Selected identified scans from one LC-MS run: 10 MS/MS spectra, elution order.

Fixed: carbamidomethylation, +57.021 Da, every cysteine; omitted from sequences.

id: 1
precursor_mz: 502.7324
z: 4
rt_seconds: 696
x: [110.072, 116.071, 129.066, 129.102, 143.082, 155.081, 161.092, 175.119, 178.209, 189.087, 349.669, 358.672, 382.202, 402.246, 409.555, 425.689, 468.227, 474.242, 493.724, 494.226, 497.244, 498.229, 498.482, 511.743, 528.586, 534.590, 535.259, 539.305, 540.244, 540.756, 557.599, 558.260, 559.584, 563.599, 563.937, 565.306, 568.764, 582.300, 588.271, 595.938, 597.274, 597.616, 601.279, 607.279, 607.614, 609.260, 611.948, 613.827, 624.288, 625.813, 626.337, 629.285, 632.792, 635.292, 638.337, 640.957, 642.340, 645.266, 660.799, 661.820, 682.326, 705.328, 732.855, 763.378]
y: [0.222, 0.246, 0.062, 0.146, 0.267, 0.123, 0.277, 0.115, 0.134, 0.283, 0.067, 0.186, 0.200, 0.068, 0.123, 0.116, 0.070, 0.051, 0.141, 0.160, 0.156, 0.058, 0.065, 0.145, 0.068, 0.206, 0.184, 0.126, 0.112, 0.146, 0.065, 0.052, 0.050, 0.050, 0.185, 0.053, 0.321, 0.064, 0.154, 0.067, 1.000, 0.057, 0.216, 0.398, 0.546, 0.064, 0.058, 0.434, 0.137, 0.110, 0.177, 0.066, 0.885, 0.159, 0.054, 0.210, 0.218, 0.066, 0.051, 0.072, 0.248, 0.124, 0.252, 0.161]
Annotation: 110.07 (Imm-H), 129.07 (AG internal), 161.09 (a2), 175.12 (y1), 189.09 (b2), 382.20 (y6++), 402.25 (y3), 468.23 (y8++), 493.72 (b11++), 494.23 (b11++ M+1), 498.23 (precursor-H2O++++), 498.48 (precursor-H2O++++ M+1), 511.74 (y9++), 534.59 (y16+++), 539.31 (y4), 563.60 (y17+++), 568.76 (y11++), 588.27 (y12-H2O++), 597.27 (y12++), 607.28 (y18+++), 607.61 (y18+++ M+1), 626.34 (y5), 632.79 (y13++), 640.96 (y19+++), 645.27 (b6), 682.33 (y14++), 732.86 (y15++)
Possible sequences: {"STMSHTVAGGGSGDHSHQVR": 0.99}
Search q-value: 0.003; Specificity: one end was not made by the enzyme

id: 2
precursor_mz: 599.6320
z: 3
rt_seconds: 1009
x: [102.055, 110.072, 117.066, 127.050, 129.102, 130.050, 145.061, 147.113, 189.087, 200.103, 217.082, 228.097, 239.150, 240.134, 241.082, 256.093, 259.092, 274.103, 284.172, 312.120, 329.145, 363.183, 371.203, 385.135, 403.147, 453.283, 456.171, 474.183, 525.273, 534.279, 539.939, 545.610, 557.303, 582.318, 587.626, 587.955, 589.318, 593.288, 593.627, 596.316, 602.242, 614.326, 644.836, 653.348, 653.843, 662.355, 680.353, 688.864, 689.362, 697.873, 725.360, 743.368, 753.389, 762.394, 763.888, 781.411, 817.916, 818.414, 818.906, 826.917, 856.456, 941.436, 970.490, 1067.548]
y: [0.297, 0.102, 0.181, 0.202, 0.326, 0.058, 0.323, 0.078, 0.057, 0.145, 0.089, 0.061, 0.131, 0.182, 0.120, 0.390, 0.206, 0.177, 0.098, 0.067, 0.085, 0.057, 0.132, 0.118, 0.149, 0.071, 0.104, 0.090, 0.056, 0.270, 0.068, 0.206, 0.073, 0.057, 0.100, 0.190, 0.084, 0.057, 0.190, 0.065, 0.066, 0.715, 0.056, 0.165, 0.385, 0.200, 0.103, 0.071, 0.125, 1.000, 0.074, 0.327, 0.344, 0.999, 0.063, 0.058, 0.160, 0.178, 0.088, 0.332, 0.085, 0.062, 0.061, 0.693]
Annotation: 102.06 (Imm-E), 110.07 (Imm-H), 117.07 (a2), 127.05 (b2-H2O), 129.10 (y1-H2O), 145.06 (b2), 147.11 (y1), 189.09 (SE-CO internal), 200.10 (AQ internal), 217.08 (SE internal), 241.08 (EE-H2O internal), 256.09 (b3-H2O), 259.09 (EE internal), 274.10 (b3), 284.17 (y2), 329.15 (EAQ internal), 363.18 (y7-H2O++), 371.20 (y3), 385.14 (b4-H2O), 403.15 (b4), 453.28 (KPNL internal), 456.17 (b5-H2O), 474.18 (b5), 525.27 (y10-H2O++), 534.28 (y10++), 557.30 (y5), 589.32 (y11-H2O++), 593.63 (precursor-H2O+++), 596.32 (y6-H2O), 602.24 (b6), 614.33 (y6), 653.35 (y12-H2O++), 653.84 (y12-NH3++), 662.36 (y12++), 688.86 (y13-H2O++), 689.36 (y13-NH3++), 697.87 (y13++), 725.36 (y7-H2O), 743.37 (y7), 753.39 (y14-H2O++), 762.39 (y14++), 817.92 (y15-H2O++), 818.41 (y15-H2O++ M+1), 818.91 (y15-H2O++ M+2), 826.92 (y15++), 856.46 (y8), 941.44 (b9), 970.49 (y9), 1067.55 (y10)
Possible sequences: {"GSEEAQKPNLEGSVSHK": 0.99}
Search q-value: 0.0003; Specificity: one end was not made by the enzyme

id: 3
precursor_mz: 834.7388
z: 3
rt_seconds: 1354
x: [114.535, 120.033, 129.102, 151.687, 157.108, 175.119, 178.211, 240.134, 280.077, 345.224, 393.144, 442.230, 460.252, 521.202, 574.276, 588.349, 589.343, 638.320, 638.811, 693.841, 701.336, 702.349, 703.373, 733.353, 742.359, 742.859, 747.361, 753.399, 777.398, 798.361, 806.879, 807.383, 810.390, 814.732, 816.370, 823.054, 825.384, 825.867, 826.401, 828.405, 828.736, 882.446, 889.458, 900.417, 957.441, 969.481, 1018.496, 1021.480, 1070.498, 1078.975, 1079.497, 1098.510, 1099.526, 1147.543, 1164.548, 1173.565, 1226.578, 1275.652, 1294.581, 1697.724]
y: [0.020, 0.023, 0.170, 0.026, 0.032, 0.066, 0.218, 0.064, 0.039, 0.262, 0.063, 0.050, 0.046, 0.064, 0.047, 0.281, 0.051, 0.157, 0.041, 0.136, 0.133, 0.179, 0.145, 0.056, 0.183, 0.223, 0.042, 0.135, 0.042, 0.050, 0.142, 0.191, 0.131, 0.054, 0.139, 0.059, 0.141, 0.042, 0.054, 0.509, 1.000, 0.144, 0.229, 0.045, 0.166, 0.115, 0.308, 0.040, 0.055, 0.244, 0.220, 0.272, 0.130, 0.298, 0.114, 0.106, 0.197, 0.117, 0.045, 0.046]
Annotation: 157.11 (y1-H2O), 175.12 (y1), 345.22 (y3), 460.25 (y4), 574.28 (y9++), 588.35 (y5), 589.34 (y5 M+1), 638.32 (y10++), 638.81 (y10++ M+1), 693.84 (y11-NH3++), 702.35 (y11++), 703.37 (y6), 733.35 (b13-H2O++), 742.36 (b13++), 742.86 (b13++ M+1), 753.40 (b7), 798.36 (b14-NH3++), 806.88 (b14++), 807.38 (b14++ M+1), 810.39 (y13++), 828.41 (precursor-H2O+++), 828.74 (precursor-NH3+++), 882.45 (b8), 889.46 (y7), 957.44 (b16++), 969.48 (b9), 1018.50 (y8), 1021.48 (b17++), 1070.50 (b18-NH3++), 1098.51 (b10), 1099.53 (b10 M+1), 1147.54 (y9), 1164.55 (y20-NH3++), 1226.58 (b11), 1275.65 (y10)
Possible sequences: {"RPQANSVESEQKEEWDKDVAR as its M+1 isotope": 0.90}

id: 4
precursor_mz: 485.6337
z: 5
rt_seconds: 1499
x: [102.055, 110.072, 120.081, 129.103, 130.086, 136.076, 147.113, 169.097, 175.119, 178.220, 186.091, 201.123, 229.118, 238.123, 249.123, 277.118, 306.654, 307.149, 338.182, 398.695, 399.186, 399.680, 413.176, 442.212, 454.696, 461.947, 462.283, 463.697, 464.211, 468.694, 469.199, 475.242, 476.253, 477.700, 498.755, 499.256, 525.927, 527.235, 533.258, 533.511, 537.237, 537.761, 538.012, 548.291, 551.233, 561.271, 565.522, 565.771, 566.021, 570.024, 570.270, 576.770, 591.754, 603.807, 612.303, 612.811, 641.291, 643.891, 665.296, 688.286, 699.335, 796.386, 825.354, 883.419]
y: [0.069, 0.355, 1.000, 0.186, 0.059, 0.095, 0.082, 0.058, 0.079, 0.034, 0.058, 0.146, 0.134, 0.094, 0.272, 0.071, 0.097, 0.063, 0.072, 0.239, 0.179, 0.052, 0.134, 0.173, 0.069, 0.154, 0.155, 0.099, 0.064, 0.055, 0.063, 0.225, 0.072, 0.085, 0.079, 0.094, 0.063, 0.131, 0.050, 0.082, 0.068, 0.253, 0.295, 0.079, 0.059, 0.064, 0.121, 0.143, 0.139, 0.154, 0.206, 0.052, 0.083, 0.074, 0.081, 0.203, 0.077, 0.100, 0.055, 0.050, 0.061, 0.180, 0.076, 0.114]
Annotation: 102.06 (Imm-E), 110.07 (Imm-H), 120.08 (Imm-F), 136.08 (Imm-Y), 175.12 (y1), 201.12 (LS internal), 229.12 (VE internal), 238.12 (y3++), 249.12 (a2), 277.12 (b2), 306.65 (y4++), 338.18 (y2), 398.70 (y6++), 442.21 (y7++), 475.24 (y3), 476.25 (y3 M+1), 498.76 (y8++), 499.26 (y8++ M+1), 525.93 (y13+++), 548.29 (y9++), 551.23 (b9++), 603.81 (y10-H2O++), 612.30 (y4), 612.81 (y10++), 665.30 (b11++), 699.34 (y5), 796.39 (y6), 883.42 (y7)
Possible sequences: {"FESVDRDDHVEVLSPSHHYR": 0.99}
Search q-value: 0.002; Specificity: one end was not made by the enzyme

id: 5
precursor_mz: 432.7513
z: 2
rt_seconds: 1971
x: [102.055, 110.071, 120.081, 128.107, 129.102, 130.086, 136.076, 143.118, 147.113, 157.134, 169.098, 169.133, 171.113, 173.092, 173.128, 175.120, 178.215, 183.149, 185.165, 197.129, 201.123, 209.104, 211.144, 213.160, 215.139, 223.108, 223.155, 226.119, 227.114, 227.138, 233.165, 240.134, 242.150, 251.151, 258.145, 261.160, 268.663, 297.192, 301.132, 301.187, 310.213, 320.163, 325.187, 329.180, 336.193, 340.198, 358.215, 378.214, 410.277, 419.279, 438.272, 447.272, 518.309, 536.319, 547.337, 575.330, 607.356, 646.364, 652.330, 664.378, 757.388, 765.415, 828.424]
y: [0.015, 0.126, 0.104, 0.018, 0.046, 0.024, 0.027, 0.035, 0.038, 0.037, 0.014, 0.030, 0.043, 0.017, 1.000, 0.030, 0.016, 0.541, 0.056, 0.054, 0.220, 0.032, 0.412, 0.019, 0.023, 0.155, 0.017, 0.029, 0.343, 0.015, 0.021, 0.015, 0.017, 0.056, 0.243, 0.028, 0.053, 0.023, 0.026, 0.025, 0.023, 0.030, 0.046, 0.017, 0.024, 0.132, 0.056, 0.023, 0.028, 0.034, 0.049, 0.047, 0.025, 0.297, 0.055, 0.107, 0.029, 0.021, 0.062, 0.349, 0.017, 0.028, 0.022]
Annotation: 110.07 (Imm-H), 143.12 (LG-CO internal), 169.10 (AP internal), 169.13 (PV-CO internal), 171.11 (LG internal), 173.13 (a2), 185.17 (VL-CO internal), 197.13 (PV internal), 201.12 (b2), 209.10 (y2-H2O), 213.16 (VL internal), 223.16 (LH-CO internal), 226.12 (GAP internal), 227.11 (y2), 240.13 (b3-H2O), 242.15 (LGA internal), 251.15 (LH internal), 258.15 (b3), 268.66 (y5++), 301.19 (a4), 310.21 (PVL internal), 325.19 (GAPV internal), 329.18 (b4), 340.20 (y3), 447.27 (PVLH internal), 536.32 (y5), 607.36 (y6), 664.38 (y7)
Possible sequences: {"SLGAPVLHA": 0.99}
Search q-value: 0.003; Specificity: one end was not made by the enzyme

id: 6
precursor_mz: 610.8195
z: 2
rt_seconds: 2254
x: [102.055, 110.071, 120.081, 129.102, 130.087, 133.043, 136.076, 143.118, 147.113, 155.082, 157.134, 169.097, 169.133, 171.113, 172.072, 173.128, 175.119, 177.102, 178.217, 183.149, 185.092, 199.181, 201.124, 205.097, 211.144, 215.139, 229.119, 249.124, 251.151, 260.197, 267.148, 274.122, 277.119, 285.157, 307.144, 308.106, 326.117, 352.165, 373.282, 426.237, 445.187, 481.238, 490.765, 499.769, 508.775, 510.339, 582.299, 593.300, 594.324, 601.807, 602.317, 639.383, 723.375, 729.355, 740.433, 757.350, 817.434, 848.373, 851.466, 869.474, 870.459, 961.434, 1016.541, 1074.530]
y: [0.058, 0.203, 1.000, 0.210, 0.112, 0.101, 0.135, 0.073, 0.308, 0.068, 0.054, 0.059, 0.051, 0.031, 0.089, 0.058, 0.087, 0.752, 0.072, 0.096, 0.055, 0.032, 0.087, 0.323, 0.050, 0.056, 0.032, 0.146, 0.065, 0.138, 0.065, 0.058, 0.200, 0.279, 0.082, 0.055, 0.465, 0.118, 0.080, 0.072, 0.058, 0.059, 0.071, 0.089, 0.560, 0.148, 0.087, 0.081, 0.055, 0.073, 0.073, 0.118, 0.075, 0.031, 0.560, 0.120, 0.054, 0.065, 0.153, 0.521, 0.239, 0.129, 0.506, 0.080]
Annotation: 102.06 (Imm-E), 110.07 (Imm-H), 120.08 (Imm-F), 129.10 (y1-H2O), 130.09 (y1-NH3), 147.11 (y1), 177.10 (a2), 205.10 (b2), 249.12 (FE-CO internal), 251.15 (HL internal), 260.20 (y2), 277.12 (FE internal), 352.17 (b3), 373.28 (y3), 426.24 (y7-H2O++), 481.24 (TEHL internal), 499.77 (y8-H2O++), 508.78 (y8++), 510.34 (y4), 582.30 (y9++), 601.81 (precursor-H2O++), 602.32 (precursor-NH3++), 639.38 (y5), 740.43 (y6), 851.47 (y7-H2O), 869.47 (y7), 961.43 (b8), 1016.54 (y8), 1074.53 (b9)
Possible sequences: {"GFFETEHLLK": 0.99}
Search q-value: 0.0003; Specificity: one end was not made by the enzyme

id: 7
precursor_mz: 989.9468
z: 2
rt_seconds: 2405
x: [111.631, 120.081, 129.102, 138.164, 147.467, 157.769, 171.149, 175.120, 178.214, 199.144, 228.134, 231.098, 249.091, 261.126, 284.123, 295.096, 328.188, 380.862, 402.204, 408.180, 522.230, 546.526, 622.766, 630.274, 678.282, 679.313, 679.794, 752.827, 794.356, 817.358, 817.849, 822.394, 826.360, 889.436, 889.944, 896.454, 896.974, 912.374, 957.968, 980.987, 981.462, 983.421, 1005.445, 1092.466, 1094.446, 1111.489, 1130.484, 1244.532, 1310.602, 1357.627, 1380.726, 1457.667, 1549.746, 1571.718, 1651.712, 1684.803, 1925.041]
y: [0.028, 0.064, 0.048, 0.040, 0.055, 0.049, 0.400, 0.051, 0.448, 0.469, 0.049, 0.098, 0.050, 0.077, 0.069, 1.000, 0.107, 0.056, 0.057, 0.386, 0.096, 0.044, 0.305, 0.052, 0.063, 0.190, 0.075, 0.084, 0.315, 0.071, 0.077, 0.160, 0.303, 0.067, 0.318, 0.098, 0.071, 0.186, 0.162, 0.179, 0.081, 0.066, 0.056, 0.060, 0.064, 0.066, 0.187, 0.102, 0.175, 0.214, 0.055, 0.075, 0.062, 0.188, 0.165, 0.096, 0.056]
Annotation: 120.08 (Imm-F), 171.15 (a2), 199.14 (b2), 228.13 (NI internal), 231.10 (y2-CH4SO), 261.13 (IM[+15.9949] internal), 284.12 (EPG internal), 295.10 (y2), 328.19 (b3), 408.18 (y3), 522.23 (y4), 678.28 (PGEQEH internal), 794.36 (y14-CH4SO++), 817.36 (y14-H2O++), 817.85 (y14-NH3++), 826.36 (y14++), 1005.45 (b9), 1094.45 (y9-NH3), 1111.49 (y9), 1310.60 (b12), 1457.67 (b13), 1571.72 (b14), 1651.71 (y14), 1684.80 (b15)
Possible sequences: {"VVEPGEQEHSFAFNIM[+15.9949]E": 0.99}
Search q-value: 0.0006; Specificity: one end was not made by the enzyme

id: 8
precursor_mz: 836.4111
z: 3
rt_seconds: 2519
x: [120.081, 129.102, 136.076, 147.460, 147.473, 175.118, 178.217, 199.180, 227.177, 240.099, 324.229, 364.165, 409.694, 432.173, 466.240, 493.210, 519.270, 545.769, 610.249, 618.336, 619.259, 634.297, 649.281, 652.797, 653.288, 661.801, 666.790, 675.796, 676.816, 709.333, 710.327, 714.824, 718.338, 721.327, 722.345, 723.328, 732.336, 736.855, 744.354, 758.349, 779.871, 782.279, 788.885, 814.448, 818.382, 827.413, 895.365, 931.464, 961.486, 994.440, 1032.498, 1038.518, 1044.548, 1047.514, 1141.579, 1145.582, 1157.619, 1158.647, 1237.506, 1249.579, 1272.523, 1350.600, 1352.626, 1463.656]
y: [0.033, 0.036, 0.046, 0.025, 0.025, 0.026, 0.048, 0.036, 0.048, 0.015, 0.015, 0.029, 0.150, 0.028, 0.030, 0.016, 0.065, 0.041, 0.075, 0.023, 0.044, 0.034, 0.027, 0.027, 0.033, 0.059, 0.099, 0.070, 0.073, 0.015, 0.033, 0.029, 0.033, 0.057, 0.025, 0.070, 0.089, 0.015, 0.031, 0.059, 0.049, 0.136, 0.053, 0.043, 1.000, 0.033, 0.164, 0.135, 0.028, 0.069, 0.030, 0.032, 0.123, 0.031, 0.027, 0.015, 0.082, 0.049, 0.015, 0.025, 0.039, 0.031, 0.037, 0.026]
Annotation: 175.12 (y1), 199.18 (II-CO internal), 227.18 (II internal), 324.23 (LIP internal), 409.69 (y7++), 432.17 (b4), 466.24 (y8++), 519.27 (y4), 610.25 (b11-H2O++), 619.26 (b11++), 634.30 (y5), 666.79 (b12-H2O++), 675.80 (b12++), 721.33 (y6), 723.33 (b13-H2O++), 732.34 (b13++), 779.87 (b14-H2O++), 788.89 (b14++), 814.45 (y14++), 818.38 (y7), 931.46 (y8), 1038.52 (y18++), 1044.55 (y9), 1157.62 (y10), 1237.51 (b11), 1350.60 (b12), 1463.66 (b13)
Possible sequences: {"SSEQN[+0.9840]GM[+15.9949]EQKTIILIPSDLACR": 0.95}

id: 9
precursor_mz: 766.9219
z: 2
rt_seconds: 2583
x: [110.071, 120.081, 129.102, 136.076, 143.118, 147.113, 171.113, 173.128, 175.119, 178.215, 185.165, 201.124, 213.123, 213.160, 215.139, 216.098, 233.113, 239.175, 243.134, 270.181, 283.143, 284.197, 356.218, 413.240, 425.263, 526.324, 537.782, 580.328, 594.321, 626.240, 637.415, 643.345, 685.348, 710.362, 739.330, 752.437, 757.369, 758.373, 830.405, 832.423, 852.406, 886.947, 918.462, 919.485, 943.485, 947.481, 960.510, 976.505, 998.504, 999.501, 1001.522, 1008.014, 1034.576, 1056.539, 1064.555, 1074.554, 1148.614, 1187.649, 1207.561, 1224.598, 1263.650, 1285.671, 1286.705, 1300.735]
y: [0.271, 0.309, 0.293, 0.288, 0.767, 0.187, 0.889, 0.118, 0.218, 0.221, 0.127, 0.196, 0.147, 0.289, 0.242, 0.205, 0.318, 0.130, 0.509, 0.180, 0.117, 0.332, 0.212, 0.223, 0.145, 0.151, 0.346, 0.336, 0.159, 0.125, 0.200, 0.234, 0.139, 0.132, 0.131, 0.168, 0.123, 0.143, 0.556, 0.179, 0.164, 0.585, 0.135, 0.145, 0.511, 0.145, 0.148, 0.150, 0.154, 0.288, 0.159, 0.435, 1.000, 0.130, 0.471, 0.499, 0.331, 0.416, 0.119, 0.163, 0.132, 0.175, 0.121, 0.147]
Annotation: 120.08 (Imm-F), 143.12 (a2), 171.11 (b2), 233.11 (y2), 270.18 (b3), 537.78 (b10++), 594.32 (b11++), 685.35 (b7), 832.42 (b8), 943.49 (b9-NH3), 960.51 (b9), 1056.54 (b10-H2O), 1074.55 (b10), 1187.65 (b11), 1263.65 (y11), 1300.74 (b12)
Possible sequences: {"AVVESQAFKNILVD": 0.99}
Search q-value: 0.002; Specificity: one end was not made by the enzyme

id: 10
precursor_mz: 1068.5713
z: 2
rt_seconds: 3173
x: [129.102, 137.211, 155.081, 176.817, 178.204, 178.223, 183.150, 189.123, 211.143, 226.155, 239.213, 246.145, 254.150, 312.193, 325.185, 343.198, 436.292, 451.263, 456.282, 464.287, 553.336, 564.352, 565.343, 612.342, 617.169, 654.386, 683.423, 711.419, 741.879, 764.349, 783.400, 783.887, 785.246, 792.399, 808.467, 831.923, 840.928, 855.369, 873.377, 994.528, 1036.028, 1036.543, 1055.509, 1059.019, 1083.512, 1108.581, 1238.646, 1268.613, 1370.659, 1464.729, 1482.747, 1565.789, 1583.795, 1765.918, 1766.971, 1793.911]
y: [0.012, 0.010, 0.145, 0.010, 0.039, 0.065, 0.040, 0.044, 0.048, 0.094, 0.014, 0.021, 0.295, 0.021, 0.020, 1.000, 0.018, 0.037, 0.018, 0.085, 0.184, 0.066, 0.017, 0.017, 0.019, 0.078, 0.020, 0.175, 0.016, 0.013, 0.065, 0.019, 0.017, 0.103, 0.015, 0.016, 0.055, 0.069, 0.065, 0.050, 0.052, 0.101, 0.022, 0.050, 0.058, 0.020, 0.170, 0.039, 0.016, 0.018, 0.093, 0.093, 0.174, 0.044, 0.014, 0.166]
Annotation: 155.08 (PG internal), 183.15 (PL-CO internal), 189.12 (y2), 211.14 (PL internal), 246.15 (y3), 254.15 (PGV internal), 312.19 (LTP internal), 325.19 (y4-H2O), 343.20 (y4), 451.26 (b4), 456.28 (y5), 464.29 (PLPGV internal), 553.34 (y6), 564.35 (b5), 654.39 (y7), 683.42 (a6), 711.42 (b6), 741.88 (b13++), 783.40 (b14-H2O++), 783.89 (b14-NH3++), 792.40 (b14++), 808.47 (b7), 831.92 (b15-H2O++), 840.93 (b15++), 994.53 (b9), 1108.58 (b10), 1268.61 (b11), 1464.73 (b13-H2O), 1482.75 (b13), 1565.79 (b14-H2O), 1583.80 (b14), 1765.92 (a16), 1793.91 (b16)
Possible sequences: {"VTLHLFPGENCTLTPLPGVA": 0.90}
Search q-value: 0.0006; Specificity: one end was not made by the enzyme

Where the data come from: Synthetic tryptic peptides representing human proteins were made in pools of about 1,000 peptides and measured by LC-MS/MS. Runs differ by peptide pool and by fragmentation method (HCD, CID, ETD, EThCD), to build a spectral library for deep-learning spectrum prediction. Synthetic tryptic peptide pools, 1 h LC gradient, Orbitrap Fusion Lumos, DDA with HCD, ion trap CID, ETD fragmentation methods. Sample details: run type: standard; material: synthetic tryptic peptide pool. The fragments were produced by HCD. Sample: chemically synthesised peptides.